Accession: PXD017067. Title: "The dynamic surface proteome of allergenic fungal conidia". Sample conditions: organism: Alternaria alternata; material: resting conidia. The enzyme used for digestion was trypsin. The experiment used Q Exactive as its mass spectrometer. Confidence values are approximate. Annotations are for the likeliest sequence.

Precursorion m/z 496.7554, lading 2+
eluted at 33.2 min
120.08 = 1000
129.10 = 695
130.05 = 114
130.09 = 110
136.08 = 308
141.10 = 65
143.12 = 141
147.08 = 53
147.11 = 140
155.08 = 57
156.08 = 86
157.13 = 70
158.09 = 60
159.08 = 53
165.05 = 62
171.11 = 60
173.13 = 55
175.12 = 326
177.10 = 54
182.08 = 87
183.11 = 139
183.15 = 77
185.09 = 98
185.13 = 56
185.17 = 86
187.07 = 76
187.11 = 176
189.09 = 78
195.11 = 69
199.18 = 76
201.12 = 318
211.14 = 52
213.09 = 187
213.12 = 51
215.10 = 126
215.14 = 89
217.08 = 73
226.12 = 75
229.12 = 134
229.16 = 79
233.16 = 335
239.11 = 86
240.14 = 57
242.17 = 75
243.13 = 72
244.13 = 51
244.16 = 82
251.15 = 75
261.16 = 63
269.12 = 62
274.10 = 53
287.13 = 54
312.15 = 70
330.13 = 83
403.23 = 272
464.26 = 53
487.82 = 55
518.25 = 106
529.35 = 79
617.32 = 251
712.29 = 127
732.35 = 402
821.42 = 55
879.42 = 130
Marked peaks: y1 175.12, y3 403.23, y4 518.25, y5 617.32, y6 732.35, y7 879.42, b2 261.16, y1-NH3 158.09, y2-NH3 287.13, a2 233.16, int. DVD 330.13, imm(F) 120.08
Peptide call: LFDVDVER, 99%
PTMs: none; Chemical formula: C44H69N11O15; Monoisotopic mass: 991.4975 Da; Intensity explained: 36%; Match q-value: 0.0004; Neutral mass: 991.496 Da; Termini: one end was not made by the enzyme